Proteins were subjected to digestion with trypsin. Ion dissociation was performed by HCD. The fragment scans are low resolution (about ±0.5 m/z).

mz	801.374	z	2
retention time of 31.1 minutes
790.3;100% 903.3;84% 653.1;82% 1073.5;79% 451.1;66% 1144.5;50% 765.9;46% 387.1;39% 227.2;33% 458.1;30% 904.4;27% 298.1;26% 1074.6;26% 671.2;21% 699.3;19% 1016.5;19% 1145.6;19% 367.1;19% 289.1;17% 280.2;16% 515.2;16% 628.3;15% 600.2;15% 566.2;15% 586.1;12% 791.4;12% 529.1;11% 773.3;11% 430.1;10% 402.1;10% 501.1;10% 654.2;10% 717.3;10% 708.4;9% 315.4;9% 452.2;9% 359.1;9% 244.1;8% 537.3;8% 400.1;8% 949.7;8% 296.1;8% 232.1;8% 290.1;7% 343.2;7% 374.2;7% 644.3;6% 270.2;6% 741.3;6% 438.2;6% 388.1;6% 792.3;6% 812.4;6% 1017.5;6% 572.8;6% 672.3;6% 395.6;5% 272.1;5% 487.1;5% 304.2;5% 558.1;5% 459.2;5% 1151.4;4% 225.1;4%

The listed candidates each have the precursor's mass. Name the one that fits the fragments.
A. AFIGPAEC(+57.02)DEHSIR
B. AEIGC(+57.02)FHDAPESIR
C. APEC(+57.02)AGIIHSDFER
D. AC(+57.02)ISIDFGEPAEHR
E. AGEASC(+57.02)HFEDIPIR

Option C: APEC(+57.02)AGIIHSDFER. Counting the matched b and y ions gives 2 for A, 4 for B, 21 for C, 4 for D and 1 for E.

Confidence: 0.99
Peak annotations: 790.3 -> y6 | 903.3 -> y7 | 653.1 -> y5 or y11²⁺ | 1073.5 -> y9 | 451.1 -> y3 | 1144.5 -> y10 | 765.9 -> y13²⁺ | 458.1 -> b4 | 904.4 -> y7 iso1 | 298.1 -> b3 | 1074.6 -> y9 iso1 | 699.3 -> b7 | 1016.5 -> y8 | 1145.6 -> y10 iso1 | 280.2 -> b3-H2O | 566.2 -> y4 | 586.1 -> b6 | 791.4 -> y6 iso1 | 529.1 -> b5 | 773.3 -> y6-NH3 | 430.1 -> a4 | 501.1 -> a5 | 717.3 -> y12²⁺ | 708.4 -> y12-H2O²⁺ | 452.2 -> y3 iso1 | 537.3 -> y9²⁺ | 270.2 -> a3 | 812.4 -> b8 | 1017.5 -> y8 iso1 | 572.8 -> y10²⁺ | 304.2 -> y2 | 558.1 -> a6 | 459.2 -> b4 iso1 | 1151.4 -> b11